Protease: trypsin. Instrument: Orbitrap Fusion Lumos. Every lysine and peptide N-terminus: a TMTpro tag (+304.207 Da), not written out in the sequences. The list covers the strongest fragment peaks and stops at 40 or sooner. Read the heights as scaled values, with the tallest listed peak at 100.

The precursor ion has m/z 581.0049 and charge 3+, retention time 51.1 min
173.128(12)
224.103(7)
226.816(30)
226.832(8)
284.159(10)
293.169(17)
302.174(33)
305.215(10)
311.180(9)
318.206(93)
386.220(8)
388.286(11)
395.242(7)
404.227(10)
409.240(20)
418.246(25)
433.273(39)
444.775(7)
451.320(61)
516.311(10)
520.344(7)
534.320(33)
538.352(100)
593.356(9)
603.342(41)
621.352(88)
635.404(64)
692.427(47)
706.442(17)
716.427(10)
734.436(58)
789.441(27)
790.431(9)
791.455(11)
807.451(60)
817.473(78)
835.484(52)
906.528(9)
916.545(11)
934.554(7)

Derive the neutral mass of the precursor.
Evaluating 3 × (m/z − 1.00728) gives 1739.993 Da.

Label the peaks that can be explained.
y1 (451.320) | y2 (538.352) | y3 (635.404) | y3 2+ (318.206) | y4 (692.427) | y5 (807.451) | y5 2+ (404.227) | y6 (906.528) | b1 (433.273) | b2 (534.320) | b3 (621.352) | b4 (734.436) | b5 (835.484) | b6 (934.554) | y2-H2O (520.344) | y5-H2O (789.441) | y5-NH3 (790.431) | b2-H2O (516.311) | b3-H2O (603.342) | b4-H2O (716.427) | b5-H2O (817.473) | b6-H2O (916.545) | a3 (593.356) | a4 (706.442) | cleaved tag (305.215)

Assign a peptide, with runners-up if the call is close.
QTSLTVN(deam)GPSK
Est. probability: 99%

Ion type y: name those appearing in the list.
y1, y2, y3, y4, y5 and y6.

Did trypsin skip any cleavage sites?
Zero missed sites.